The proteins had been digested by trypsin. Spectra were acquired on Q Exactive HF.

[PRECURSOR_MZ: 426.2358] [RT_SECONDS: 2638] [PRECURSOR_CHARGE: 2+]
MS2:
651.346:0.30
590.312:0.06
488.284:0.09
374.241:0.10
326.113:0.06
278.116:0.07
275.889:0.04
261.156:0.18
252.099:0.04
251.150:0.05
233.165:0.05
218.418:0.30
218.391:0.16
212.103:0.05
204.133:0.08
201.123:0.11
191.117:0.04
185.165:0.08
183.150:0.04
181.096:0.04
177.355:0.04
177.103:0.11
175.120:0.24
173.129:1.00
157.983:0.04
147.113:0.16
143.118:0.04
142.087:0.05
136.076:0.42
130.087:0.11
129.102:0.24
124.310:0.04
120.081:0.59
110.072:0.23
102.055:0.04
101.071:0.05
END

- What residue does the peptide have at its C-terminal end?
  It is lysine (K).

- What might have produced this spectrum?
  SLYNLGGK
Probability: 99%

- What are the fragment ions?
  173.129 is a2; 136.076 is imm Y; 651.346 is y6; 129.102 is y1-18; 261.156 is y3; 147.113 is y1; 201.123 is b2; 130.087 is y1-17; 374.241 is y4; 488.284 is y5; 204.133 is y2; 278.116 is YN internal

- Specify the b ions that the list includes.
  b2.

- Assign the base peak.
  At m/z 173.129: a2, corresponding to the first 2 residues (SL), charge 1+, minus CO.